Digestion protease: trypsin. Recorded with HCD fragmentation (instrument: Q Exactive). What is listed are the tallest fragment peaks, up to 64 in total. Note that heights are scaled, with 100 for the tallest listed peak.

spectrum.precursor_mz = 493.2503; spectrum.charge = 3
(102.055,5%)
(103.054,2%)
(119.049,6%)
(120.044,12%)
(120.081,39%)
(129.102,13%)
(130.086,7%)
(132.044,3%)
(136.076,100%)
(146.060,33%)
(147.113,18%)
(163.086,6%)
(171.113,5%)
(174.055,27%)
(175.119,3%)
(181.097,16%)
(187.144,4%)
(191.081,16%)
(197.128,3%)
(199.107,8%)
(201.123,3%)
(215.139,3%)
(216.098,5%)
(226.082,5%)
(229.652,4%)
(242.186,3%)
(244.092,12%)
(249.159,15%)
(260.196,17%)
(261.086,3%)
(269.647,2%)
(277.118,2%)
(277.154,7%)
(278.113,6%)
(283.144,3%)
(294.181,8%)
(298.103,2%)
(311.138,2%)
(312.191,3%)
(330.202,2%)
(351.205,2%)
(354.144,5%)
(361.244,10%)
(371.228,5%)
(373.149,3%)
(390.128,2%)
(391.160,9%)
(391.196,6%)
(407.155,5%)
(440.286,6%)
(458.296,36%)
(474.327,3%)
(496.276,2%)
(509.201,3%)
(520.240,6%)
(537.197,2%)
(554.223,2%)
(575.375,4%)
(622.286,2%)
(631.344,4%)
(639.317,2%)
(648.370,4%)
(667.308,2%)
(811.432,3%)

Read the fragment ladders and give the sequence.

Precursor m/z 493.2503, charge 3+, neutral mass 1476.729 Da.

y series | from C-terminus | start H2O + H+ (19.018):
y1 147.113: +128.095 = K
y2 260.196: +113.083 = L/I
y3 361.244: +101.048 = T
y4 458.296: +97.052 = P
y5 648.370: +190.074 = W(+3.99)
y6 811.432: +163.062 = Y
Whole peptide (MH+) minus the last y ion: 666.30 = unidentified residues

Series: b; read from: N-terminus; start: a proton (1.007):
b2 277.154: +276.147 = a gap (could be L/I + Y, in either order)
b3 391.196: +114.042 = N
b4 520.240: +129.044 = E
b5 667.308: +147.068 = F

Result: [276.147 Da]NEFYW[+3.9949]PTLK, incomplete where a mass is shown. L is written for L/I.

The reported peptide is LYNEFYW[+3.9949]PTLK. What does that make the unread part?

276.147 = LY (calculated 276.147)
Its calculated mass is 1476.729 Da, and the precursor gives 1476.729.

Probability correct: 0.90
Fragment ions:
y1 +K: 147.11
y2 +L: 260.20
y3 +T: 361.24
y4 +P: 458.30
y4^2+: 229.65
y5 +W[+3.9949]: 648.37
y6 +Y: 811.43
b2 +LY: 277.15
b3 +N: 391.20
b4 +E: 520.24
b5 +F: 667.31
y1-H2O: 129.10
y1-NH3: 130.09
y2-H2O: 242.19
y4-H2O: 440.29
y5-NH3: 631.34
a2: 249.16
a5: 639.32
int(PT-CO): 171.11
int(PT-H2O): 181.10
int(TL-CO): 187.14
int(TL-H2O): 197.13
int(PT): 199.11
int(TL): 215.14
int(NE-CO): 216.10
int(NE-H2O): 226.08
int(NE): 244.09
int(EF): 277.12
int(YN): 278.11
int(FY-CO): 283.14
int(PTL-H2O): 294.18
int(FY): 311.14
int(PTL): 312.19
int(YW[+3.9949]): 354.14
int(NEF-H2O): 373.15
int(NEF): 391.16
int(YNE): 407.16
int(YNEF): 554.22
Imm-E: 102.06
Imm-F: 120.08
Imm-Y: 136.08